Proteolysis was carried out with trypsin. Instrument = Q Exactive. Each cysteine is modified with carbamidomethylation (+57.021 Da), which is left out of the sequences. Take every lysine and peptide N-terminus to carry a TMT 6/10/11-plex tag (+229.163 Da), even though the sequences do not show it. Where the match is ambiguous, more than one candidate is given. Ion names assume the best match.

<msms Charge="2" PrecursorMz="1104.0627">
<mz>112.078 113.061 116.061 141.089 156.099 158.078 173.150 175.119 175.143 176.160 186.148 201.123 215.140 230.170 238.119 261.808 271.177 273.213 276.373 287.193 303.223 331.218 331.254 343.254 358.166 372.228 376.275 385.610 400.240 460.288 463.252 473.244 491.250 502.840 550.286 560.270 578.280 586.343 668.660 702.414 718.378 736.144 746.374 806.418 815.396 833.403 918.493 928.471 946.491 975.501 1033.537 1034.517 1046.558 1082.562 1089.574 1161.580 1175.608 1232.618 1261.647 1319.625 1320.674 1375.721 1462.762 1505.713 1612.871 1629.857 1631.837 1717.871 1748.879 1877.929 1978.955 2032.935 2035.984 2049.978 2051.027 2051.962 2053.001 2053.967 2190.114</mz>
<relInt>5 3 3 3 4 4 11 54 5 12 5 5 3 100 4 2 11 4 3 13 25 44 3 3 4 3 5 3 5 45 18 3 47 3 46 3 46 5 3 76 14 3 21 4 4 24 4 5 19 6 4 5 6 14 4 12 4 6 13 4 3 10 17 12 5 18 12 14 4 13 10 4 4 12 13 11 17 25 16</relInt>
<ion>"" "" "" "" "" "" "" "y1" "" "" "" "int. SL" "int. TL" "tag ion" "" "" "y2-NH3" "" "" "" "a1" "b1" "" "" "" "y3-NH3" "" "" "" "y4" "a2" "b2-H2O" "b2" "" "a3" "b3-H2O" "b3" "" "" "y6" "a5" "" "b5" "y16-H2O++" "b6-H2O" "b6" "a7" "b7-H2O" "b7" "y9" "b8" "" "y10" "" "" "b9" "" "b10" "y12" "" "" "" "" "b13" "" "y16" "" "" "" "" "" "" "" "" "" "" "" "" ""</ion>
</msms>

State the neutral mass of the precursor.
2206.111 Da, which is the difference m/z − 1.00728 multiplied by 2.

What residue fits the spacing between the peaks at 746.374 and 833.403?
The separation is 87.029, consistent with serine (S) at residue mass 87.032.

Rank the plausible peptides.
TCSPASLSQASADLEATLR, secure, 99%

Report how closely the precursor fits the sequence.
Theoretical m/z = 1104.0624, thus error = +0.3 ppm.

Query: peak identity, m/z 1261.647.
The annotation at m/z 1261.647 is y12, which stands for the last 12 residues (SQASADLEATLR), charge 1+.